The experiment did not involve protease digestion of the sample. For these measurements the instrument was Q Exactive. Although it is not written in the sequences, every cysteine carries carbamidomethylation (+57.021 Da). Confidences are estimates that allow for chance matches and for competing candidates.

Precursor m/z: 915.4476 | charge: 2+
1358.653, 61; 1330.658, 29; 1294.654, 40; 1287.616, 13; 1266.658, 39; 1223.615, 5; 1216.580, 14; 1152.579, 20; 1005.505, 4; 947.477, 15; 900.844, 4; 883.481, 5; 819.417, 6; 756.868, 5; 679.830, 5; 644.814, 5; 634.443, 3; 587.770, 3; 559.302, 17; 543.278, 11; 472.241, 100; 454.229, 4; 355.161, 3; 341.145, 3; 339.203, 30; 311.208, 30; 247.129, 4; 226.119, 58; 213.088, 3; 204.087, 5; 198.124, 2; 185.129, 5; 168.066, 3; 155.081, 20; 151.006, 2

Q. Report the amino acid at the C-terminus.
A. Aspartate, D.

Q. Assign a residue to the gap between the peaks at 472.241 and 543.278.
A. The residue matching the gap of 71.037 is alanine (A), residue mass 71.037.

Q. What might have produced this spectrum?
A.
  IARM(ox)APYQGPDAAPGALD - 99%

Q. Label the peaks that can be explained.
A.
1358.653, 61 [b13]; 1330.658, 29 [a13]; 1294.654, 40 [b13-CH4SO]; 1287.616, 13 [b12]; 1266.658, 39 [n/a]; 1223.615, 5 [b12-CH4SO]; 1216.580, 14 [b11]; 1152.579, 20 [b11-CH4SO]; 1005.505, 4 [n/a]; 947.477, 15 [b8]; 900.844, 4 [n/a]; 883.481, 5 [b8-CH4SO]; 819.417, 6 [b7]; 756.868, 5 [b15++]; 679.830, 5 [b13++]; 644.814, 5 [n/a]; 634.443, 3 [n/a]; 587.770, 3 [n/a]; 559.302, 17 [b5]; 543.278, 11 [y6]; 472.241, 100 [y5]; 454.229, 4 [y5-H2O]; 355.161, 3 [int. PDAA]; 341.145, 3 [int. GPDA]; 339.203, 30 [int. PGAL]; 311.208, 30 [n/a]; 247.129, 4 [y2]; 226.119, 58 [int. APG]; 213.088, 3 [int. PD]; 204.087, 5 [n/a]; 198.124, 2 [n/a]; 185.129, 5 [b2]; 168.066, 3 [n/a]; 155.081, 20 [int. GP]; 151.006, 2 [n/a]

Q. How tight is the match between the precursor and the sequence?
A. The theoretical m/z is 915.4462, which gives an error of +1.6 ppm.

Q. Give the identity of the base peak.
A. The peak at m/z 472.241 is assigned to y5, which represents the last 5 residues (PGALD), charge 1+.